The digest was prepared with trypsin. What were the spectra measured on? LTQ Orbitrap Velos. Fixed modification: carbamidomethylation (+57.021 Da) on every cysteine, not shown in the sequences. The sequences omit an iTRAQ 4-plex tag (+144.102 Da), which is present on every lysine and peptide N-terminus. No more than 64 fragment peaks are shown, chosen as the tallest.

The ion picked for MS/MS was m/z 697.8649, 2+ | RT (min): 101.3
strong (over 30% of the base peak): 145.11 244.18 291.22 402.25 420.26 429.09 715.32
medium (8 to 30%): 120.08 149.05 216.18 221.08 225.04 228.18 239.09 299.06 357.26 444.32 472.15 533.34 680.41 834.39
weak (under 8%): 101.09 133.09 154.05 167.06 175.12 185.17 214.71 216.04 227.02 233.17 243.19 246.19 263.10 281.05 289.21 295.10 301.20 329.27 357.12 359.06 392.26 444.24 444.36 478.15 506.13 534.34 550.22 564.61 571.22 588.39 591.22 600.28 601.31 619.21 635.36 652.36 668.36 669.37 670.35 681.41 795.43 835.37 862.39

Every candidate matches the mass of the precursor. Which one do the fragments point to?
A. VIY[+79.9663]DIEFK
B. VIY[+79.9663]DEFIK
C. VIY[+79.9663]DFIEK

Answer: C
b and y ions with a match: 7 for A, 7 for B and 10 for C.

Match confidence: very high
Peak identities: 291.22 is y1, 420.26 is y2, 533.34 is y3, 680.41 is y4, 795.43 is y5, 244.18 is b1, 357.26 is b2, 600.28 is b3, 715.32 is b4, 862.39 is b5, 402.25 is y2-H2O, 216.18 is a1, 329.27 is a2, 834.39 is a5, 263.10 is int. DF, 357.12 is int. IY[+79.9663], 472.15 is int. IY[+79.9663]D, 506.13 is int. Y[+79.9663]DF, 120.08 is imm. F, 216.04 is imm. Y(ph)